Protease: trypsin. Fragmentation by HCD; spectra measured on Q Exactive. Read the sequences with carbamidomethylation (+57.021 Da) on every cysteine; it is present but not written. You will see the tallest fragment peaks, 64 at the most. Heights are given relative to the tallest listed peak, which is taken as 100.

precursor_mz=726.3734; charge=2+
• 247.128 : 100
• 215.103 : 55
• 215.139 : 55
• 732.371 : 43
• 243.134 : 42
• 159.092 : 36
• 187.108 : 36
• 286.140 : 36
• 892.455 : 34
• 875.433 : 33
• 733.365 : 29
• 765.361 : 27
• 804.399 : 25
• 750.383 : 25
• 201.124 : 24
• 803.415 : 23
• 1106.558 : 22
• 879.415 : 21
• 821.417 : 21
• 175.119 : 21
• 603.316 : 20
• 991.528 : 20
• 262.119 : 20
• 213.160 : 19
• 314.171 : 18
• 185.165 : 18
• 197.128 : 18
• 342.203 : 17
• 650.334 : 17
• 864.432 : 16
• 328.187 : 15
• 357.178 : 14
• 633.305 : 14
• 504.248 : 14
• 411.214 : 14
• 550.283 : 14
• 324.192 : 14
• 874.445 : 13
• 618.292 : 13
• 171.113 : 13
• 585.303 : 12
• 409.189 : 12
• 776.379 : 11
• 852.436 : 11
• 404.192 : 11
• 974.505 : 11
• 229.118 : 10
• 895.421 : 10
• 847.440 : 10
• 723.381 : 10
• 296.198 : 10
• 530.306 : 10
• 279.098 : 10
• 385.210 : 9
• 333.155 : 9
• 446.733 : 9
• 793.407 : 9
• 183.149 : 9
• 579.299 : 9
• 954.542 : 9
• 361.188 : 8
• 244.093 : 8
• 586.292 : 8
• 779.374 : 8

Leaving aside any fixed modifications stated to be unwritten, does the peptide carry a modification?
No modification to report.

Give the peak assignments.
y2+ 247.128 | b2+ 243.134 | b3+ 342.203 | b5+ 603.316 | b6+ 750.383 | b7+ 821.417 | b8+ 892.455 | b9+ 991.528 | b10+ 1106.558 | y2-H2O+ 229.118 | y3-H2O+ 328.187 | b3-H2O+ 324.192 | b5-H2O+ 585.303 | b5-NH3+ 586.292 | b6-H2O+ 732.371 | b6-NH3+ 733.365 | b7-H2O+ 803.415 | b7-NH3+ 804.399 | b8-H2O+ 874.445 | b8-NH3+ 875.433 | b9-NH3+ 974.505 | a2+ 215.139 | internal AV 171.113 | internal IV-CO 185.165 | internal VD-CO 187.108 | internal IV 213.160 | internal VD 215.103 | internal FN 262.119 | internal AVD 286.140 | internal VDV 314.171 | internal NFA 333.155 | internal AAVD 357.178 | internal VFN 361.188 | internal AVDV 385.210 | internal NFAA 404.192 | internal FNF 409.189

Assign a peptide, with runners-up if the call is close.
#1 EIVFNFAAVDVLD: 99%